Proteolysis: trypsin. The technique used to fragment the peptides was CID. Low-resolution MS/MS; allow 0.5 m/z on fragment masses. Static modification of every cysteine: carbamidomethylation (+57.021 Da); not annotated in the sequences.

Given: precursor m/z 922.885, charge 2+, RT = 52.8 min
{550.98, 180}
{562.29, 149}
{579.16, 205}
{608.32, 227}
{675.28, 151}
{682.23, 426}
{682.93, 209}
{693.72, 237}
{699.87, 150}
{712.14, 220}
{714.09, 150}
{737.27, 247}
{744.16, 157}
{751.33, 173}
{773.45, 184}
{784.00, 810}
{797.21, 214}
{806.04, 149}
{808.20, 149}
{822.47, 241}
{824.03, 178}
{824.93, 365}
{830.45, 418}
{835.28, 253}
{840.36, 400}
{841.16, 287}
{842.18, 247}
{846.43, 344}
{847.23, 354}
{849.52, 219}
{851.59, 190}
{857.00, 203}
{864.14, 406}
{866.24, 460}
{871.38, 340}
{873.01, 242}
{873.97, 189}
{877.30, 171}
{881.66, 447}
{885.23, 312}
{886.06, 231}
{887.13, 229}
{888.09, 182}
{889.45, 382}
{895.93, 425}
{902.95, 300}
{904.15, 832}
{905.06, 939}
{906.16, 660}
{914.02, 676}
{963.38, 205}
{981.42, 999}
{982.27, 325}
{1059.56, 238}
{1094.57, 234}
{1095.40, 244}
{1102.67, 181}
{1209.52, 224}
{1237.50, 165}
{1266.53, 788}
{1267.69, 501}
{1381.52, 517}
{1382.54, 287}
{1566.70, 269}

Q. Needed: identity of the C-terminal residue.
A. Lysine (K).

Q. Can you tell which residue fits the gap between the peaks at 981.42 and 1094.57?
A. The two peaks differ by 113.15; this matches leucine or isoleucine (L/I), residue mass 113.08.

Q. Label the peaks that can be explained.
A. 608.32 is y5, 737.27 is y6, 866.24 is y7, 981.42 is y8, 1094.57 is y9, 1209.52 is y10, 1266.53 is y11, 1381.52 is y12, 1566.70 is y14, 784.00 is y14^2, 849.52 is y15^2, 579.16 is b5, 751.33 is b7, 1237.50 is b11, 963.38 is y8-18, 562.29 is b5-17, 914.02 is p-18^2, 982.27 is y8 13C, 1267.69 is y11 13C, 1382.54 is y12 13C

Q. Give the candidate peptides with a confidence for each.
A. FMNADGDIDEEGQEFK (99%)

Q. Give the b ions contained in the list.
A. b5, b7 and b11.

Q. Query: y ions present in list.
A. y5, y6, y7, y8, y9, y10, y11, y12, y14 and y15.